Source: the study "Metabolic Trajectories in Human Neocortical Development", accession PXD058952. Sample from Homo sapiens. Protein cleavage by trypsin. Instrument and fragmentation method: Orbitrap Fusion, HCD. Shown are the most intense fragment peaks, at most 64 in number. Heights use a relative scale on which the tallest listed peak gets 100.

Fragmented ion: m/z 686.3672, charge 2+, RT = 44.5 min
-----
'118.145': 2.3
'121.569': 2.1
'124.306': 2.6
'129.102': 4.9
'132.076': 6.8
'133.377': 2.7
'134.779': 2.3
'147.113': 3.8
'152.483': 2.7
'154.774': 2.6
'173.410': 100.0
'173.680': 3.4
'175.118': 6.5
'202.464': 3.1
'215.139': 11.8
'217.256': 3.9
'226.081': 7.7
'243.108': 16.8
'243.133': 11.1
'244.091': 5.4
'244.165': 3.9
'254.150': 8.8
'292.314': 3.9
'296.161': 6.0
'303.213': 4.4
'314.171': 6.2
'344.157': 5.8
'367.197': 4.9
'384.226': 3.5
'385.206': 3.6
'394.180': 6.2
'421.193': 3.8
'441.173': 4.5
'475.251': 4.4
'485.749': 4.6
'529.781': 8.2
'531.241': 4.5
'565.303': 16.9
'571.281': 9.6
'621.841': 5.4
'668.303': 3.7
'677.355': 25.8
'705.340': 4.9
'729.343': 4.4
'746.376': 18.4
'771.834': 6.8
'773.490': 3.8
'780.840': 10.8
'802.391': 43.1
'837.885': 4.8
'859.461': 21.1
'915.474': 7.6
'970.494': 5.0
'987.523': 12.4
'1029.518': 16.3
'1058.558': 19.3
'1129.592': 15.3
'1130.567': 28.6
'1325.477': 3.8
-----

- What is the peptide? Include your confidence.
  {"ELAAQLNEEAKR": 0.99}

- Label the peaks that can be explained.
  y1 = 175.118 | y2 = 303.213 | y6 = 746.376 | y7 = 859.461 | y8 = 987.523 | y9 = 1058.558 | y9²⁺ = 529.781 | y10 = 1129.592 | y10²⁺ = 565.303 | y11²⁺ = 621.841 | b2 = 243.133 | b3 = 314.171 | b4 = 385.206 | y8-NH3 = 970.494 | y8-NH3²⁺ = 485.749 | b3-H2O = 296.161 | b4-H2O = 367.197 | a2 = 215.139 | parent-H2O²⁺ = 677.355 | LAAQ internal = 384.226